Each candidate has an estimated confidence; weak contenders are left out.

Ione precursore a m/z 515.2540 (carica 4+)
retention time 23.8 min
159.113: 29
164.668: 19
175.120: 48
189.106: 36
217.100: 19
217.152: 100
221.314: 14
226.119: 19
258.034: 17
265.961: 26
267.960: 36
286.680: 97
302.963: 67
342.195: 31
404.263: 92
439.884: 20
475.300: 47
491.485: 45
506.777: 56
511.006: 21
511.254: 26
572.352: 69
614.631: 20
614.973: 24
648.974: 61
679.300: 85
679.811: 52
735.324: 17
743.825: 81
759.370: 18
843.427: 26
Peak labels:
  175.120 y1 +R
  404.263 y3 +TK
  475.300 y4 +A
  572.352 y5 +P
  286.680 y5(2+)
  614.631 y15(3+)
  648.974 y16(3+) +C
  217.100 b2 +LC
  759.370 b6
  679.300 b11(2+)
  743.825 b12(2+) +E
  342.195 y6-H2O(2+)
  735.324 b12-NH3(2+)
  189.106 a2
  511.006 precursor-NH3(4+)
  226.119 internal PQ
  511.254 precursor-NH3(4+) M+1
Interpretation: LCEERKPQEEDEPATKR
How sure: secure
Mods: none; Formula: C84H140N26O32S; Calculated monoisotopic mass: 2056.9848 Da; Precursor error: +1.0 ppm; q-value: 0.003

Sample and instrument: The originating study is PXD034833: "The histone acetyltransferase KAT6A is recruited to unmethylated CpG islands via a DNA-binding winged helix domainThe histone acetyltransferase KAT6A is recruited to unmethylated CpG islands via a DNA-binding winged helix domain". Sample from Homo sapiens. The sample: strain: HEK293; material: cells; extract: FLAG immunoprecipitation. The digesting enzyme was trypsin. The measurements used Q Exactive HF as the mass spectrometer and HCD for fragmentation.